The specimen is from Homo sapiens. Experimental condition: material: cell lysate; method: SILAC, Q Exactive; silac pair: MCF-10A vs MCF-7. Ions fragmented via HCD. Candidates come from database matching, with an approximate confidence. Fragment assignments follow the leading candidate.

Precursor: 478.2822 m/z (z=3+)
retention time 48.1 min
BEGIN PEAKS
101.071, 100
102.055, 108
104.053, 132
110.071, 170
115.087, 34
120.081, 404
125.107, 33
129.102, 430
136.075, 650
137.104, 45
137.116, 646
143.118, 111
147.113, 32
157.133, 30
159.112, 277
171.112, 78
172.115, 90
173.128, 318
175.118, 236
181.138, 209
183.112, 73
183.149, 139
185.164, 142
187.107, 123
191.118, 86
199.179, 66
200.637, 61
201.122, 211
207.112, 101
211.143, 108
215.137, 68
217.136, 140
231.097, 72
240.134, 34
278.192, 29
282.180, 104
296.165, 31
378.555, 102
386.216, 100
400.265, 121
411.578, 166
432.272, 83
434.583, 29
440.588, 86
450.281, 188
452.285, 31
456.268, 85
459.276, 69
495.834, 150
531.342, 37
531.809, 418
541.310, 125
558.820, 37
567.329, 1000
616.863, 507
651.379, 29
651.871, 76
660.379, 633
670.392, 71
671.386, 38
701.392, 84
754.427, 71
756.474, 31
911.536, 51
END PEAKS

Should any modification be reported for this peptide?
No.

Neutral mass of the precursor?
1431.825 Da, from (m/z − 1.00728) × 3.

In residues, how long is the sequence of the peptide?
13 residues.

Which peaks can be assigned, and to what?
{"Y immonium": 136.075, "int. VA-CO": 143.118, "int. SV-CO": 159.112, "int. VA": 171.112, "a2": 173.128, "y1": 175.118, "b2-H2O": 183.112, "int. SV": 187.107, "b2": 201.122, "b3-H2O": 282.180, "y10^3": 378.555, "y11^3": 411.578, "y12^3": 440.588, "y8^2": 450.281, "y4": 459.276, "y9^2": 531.809, "y10-NH3^2": 558.820, "y10^2": 567.329, "y11^2": 616.863, "y12-H2O^2": 651.379, "y12-NH3^2": 651.871, "y12^2": 660.379, "y7-NH3": 754.427}

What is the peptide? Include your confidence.
LSVAYKNVVGARR, probability 99%